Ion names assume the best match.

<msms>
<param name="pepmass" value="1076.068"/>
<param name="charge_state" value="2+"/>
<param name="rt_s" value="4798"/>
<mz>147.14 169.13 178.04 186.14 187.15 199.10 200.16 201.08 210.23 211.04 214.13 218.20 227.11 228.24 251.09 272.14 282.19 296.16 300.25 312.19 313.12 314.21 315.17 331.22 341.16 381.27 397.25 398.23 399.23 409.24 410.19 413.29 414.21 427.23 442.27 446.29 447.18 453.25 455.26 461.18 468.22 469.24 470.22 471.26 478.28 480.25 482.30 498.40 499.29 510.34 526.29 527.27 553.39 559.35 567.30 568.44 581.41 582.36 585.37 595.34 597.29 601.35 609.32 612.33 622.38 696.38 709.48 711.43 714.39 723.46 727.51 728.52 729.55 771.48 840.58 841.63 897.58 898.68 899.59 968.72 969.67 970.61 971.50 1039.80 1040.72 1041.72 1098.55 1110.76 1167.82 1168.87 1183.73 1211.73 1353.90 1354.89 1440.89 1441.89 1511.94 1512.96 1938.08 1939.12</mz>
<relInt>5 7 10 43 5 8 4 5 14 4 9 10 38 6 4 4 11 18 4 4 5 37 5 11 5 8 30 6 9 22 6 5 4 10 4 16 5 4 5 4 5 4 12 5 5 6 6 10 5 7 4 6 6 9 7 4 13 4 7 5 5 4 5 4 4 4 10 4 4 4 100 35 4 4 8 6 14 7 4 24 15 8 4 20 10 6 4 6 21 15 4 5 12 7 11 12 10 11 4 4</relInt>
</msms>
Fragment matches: 147.14 y1 +K; 218.20 y2 +A; 331.22 y3 +L; 446.29 y4 +D; 559.35 y5 +L; 727.51 y7 +PA; 840.58 y8 +L; 897.58 y9 +G; 968.72 y10 +A; 1039.80 y11 +A; 1110.76 y12 +A; 1167.82 y13 +G; 1353.90 y15 +GE; 1440.89 y16 +S; 1511.94 y17 +A; 1938.08 y21; 214.13 b2 +[Carbamidomethyl]-GV; 527.27 b5 +PES; 711.43 b7 +LA; 1183.73 b13; 314.21 y3-NH3; 709.48 y7-H2O; 622.38 b6-H2O; 186.14 a2; 447.18 y4+i; 728.52 y7+i; 898.68 y9+i; 969.67 y10+i; 1040.72 y11+i; 1168.87 y13+i; 1354.89 y15+i; 1441.89 y16+i; 1512.96 y17+i; 1939.12 y21+i
Putative peptide: [Carbamidomethyl]-GVPESLASGEGAAAGLPALDLAK
Certainty: 70%
Measured neutral mass: 2150.121 Da

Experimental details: The protease used was trypsin. Dissociation method: HCD. Low-resolution MS/MS; allow 0.5 m/z on fragment masses.